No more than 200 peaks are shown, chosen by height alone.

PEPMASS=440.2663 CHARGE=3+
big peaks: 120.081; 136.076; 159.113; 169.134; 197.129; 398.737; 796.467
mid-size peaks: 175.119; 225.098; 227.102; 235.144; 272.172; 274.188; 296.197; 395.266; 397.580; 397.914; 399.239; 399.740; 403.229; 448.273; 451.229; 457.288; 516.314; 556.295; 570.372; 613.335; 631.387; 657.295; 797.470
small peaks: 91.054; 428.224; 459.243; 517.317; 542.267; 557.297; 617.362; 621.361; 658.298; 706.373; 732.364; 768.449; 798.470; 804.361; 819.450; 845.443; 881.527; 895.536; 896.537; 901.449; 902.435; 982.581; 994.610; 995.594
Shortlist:
1) GAPVVVPELGKPR, almost certain
Modified residues: none
Elemental formula: C60H103N17O16
Error: +0.2 ppm
Share of listed intensity explained: 43%
Source protein: Nuclear receptor corepressor 2 (Ncor2, Q9WU42)
Organism: Mus musculus
Observed mass: 1317.777 Da
Matched peaks: 175.119 = y1, 272.172 = y2, 296.197 = int PVV, 395.266 = int PVVV, 397.580 = y11^3, 397.914 = y11^3+i, 398.737 = y7^2, 399.239 = y7^2+i, 399.740 = y7^2+2i, 448.273 = y8^2, 457.288 = y4, 570.372 = y5, 621.361 = int PVVVPE, 631.387 = y12^2, 796.467 = y7, 797.470 = y7+i, 798.470 = y7+2i, 895.536 = y8, 896.537 = y8+i, 994.610 = y9

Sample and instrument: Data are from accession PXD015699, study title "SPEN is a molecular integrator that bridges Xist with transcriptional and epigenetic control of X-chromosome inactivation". Origin (species): Mus musculus. Recorded for this sample: material: nuclear extract; extract: GFP-trap immunoprecipitate. Enzyme used for proteolysis: trypsin. Which instrument and fragmentation? Q Exactive HF-X and HCD.